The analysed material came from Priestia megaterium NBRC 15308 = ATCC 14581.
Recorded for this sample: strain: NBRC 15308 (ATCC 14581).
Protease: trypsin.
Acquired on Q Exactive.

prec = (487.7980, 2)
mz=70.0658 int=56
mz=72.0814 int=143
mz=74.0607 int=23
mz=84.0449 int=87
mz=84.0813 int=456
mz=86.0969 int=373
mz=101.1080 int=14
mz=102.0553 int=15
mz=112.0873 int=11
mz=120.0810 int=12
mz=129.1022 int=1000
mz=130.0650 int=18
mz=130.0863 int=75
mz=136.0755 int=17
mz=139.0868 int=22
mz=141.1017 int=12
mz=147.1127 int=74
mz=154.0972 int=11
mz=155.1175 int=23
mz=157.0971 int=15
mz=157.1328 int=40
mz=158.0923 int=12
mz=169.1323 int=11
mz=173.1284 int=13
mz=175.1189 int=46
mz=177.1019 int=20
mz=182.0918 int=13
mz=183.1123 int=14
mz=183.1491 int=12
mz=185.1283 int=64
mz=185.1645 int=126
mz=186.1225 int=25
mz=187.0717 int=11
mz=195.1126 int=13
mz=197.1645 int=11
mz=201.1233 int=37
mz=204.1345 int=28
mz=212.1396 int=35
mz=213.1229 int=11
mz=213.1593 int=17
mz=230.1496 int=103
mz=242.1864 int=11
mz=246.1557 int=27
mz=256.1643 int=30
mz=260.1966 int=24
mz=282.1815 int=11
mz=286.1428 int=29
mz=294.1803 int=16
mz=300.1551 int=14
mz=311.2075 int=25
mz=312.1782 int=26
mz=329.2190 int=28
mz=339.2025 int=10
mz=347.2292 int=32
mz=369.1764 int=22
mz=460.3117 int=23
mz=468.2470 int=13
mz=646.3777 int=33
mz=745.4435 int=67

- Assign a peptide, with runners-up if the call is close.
  1. TKVGELSIK [near certain]

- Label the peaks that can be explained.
  m/z 147.1127: y1
m/z 260.1966: y2
m/z 347.2292: y3
m/z 460.3117: y4
m/z 646.3777: y6
m/z 745.4435: y7
m/z 230.1496: b2
m/z 329.2190: b3
m/z 129.1022: y1-H2O
m/z 130.0863: y1-NH3
m/z 242.1864: y2-H2O
m/z 212.1396: b2-H2O
m/z 213.1229: b2-NH3
m/z 311.2075: b3-H2O
m/z 74.0607: a1
m/z 300.1551: GEL internal
m/z 72.0814: imm V
m/z 84.0449: imm E-H2O
m/z 84.0813: imm K-NH3
m/z 86.0969: imm L/I
m/z 101.1080: imm K
m/z 102.0553: imm E

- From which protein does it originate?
  Lysine--tRNA ligase (lysS, A0A0B6AJP7), residues 122 to 130.

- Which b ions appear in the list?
  b2 and b3.

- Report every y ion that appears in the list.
  y1, y2, y3, y4, y6 and y7.